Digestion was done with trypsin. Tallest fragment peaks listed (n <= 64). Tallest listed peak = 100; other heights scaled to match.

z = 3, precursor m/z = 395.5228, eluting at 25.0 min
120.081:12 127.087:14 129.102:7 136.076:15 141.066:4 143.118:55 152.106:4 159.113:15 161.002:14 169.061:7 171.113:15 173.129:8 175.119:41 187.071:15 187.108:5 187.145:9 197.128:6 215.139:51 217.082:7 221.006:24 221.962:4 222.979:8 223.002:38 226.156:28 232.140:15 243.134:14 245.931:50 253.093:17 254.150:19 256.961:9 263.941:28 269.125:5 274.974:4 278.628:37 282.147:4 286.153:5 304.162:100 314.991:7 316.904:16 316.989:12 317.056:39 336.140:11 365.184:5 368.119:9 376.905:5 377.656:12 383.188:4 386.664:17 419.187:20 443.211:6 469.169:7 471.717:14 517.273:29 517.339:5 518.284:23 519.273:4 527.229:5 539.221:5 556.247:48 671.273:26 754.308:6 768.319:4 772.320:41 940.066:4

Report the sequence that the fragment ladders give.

The precursor's neutral mass is 1183.547 Da, given m/z 395.5228 and charge 3+.

y ladder (C-terminus first), start = water + proton (19.018):
y1 175.119: +156.101 = R
y2 304.162: +129.043 = E
y3 419.187: +115.025 = D
y4 556.247: +137.060 = H
y5 671.273: +115.026 = D
y6 772.320: +101.047 = T
Remaining mass between the last y ion and MH+: 412.23 = an unresolved gap

Putting the steps together: <412.23>TDHDER. This is not a full sequence.

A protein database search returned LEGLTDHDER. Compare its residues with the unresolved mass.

Gap 412.23 -> LEGL (412.232)
The peptide's calculated mass is 1183.547 Da.

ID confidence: confident, 99%
Explained peaks: 175.119 y1, 304.162 y2, 419.187 y3, 556.247 y4, 278.628 y4^2, 671.273 y5, 336.140 y5^2, 772.320 y6, 386.664 y6^2, 443.211 y7^2, 471.717 y8^2, 243.134 b2, 286.153 y2-18, 539.221 y4-17, 754.308 y6-18, 377.656 y6-18^2, 527.229 y9-18^2, 282.147 b3-18, 215.139 a2, 143.118 internal-GL-28, 169.061 internal-EG-18, 171.113 internal-GL, 187.071 internal-EG, 217.082 internal-TD, 253.093 internal-DH, 368.119 internal-DHD, 469.169 internal-TDHD